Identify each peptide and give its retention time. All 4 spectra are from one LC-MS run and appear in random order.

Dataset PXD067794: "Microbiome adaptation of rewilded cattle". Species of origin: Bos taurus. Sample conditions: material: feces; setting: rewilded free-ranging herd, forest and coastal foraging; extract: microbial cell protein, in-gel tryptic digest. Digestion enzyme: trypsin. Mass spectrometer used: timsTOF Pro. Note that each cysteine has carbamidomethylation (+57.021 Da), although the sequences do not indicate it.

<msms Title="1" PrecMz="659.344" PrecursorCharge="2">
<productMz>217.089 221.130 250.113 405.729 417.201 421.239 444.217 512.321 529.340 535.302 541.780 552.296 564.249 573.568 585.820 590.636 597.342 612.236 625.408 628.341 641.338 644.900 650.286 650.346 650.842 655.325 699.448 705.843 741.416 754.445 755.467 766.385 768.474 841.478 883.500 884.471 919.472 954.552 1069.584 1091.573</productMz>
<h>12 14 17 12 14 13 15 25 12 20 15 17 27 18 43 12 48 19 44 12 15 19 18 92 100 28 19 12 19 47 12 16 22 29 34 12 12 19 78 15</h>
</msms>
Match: IRELLESLDTE, very strong, 99%
Fragment assignments: b7++ (421.239), b4+ (512.321), b9++ (535.302), y5+ (564.249), b10++ (585.820), b5+ (625.408), parent-H2O++ (650.346), parent-NH3++ (650.842), b6+ (754.445), b7+ (841.478), y8+ (919.472), b8+ (954.552), b9+ (1069.584)
Recorded at 48.3 min

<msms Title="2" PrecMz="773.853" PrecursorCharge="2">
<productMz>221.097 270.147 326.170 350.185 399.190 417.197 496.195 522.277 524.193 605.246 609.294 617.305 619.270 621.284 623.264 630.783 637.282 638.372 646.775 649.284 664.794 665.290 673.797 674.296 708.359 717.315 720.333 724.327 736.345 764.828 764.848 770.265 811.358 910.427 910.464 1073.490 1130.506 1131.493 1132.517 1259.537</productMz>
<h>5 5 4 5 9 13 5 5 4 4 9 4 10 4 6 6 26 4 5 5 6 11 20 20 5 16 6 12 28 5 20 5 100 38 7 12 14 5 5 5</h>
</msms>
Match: ISSEGYVSDDYVGR, very strong, 99%
Fragment assignments: b3-H2O+ (270.147), b4-H2O+ (399.190), b4+ (417.197), y5+ (609.294), b6-H2O+ (619.270), b6+ (637.282), y12-H2O++ (664.794), y12-NH3++ (665.290), y12++ (673.797), y12++ isotope (674.296), a7+ (708.359), y13++ (717.315), y6+ (724.327), b7+ (736.345), parent-H2O++ (764.848), y7+ (811.358), y8+ (910.427), y9+ (1073.490), y10+ (1130.506)
Recorded at 30.7 min

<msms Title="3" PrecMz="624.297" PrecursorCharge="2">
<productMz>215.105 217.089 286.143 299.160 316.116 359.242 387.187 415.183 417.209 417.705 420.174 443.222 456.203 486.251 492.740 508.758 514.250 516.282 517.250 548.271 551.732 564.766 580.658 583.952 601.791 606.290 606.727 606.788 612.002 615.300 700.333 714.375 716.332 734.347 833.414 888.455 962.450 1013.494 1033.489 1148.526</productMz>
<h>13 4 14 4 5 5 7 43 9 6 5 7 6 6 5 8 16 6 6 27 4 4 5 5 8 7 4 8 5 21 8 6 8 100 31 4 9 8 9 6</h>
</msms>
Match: VDAEVWKQGDT, very strong, 99%
Fragment assignments: b2+ (215.105), b3+ (286.143), internal-DAE (316.116), a4+ (387.187), b4+ (415.183), y7++ (417.209), y4+ (420.174), b5+ (514.250), y9++ (517.250), y5+ (548.271), b10++ (564.766), parent-H2O++ (615.300), b6+ (700.333), y6-H2O+ (716.332), y6+ (734.347), y7+ (833.414), y8+ (962.450), b9+ (1013.494), y9+ (1033.489), y10+ (1148.526)
Recorded at 28.0 min

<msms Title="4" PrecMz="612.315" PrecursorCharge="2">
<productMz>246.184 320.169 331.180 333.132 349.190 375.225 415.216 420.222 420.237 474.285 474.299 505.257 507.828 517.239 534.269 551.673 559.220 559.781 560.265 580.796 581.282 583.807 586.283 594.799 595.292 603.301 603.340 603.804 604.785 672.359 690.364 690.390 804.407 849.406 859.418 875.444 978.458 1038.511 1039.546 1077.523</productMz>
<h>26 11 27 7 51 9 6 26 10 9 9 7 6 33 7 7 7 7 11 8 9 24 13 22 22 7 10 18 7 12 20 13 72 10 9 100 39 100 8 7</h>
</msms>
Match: GKYANSEVEVK, very strong, 99%
Fragment assignments: y2+ (246.184), b3-H2O+ (331.180), b3+ (349.190), y3+ (375.225), b4+ (420.222), y4+ (474.299), b5-NH3+ (517.239), b5+ (534.269), y10++ (583.807), parent-H2O++ (603.301), y5+ (603.340), parent-NH3++ (603.804), y6-H2O+ (672.359), y6+ (690.364), y7+ (804.407), b8+ (849.406), y8+ (875.444), b9+ (978.458), y9+ (1038.511), b10+ (1077.523)
Recorded at 9.3 min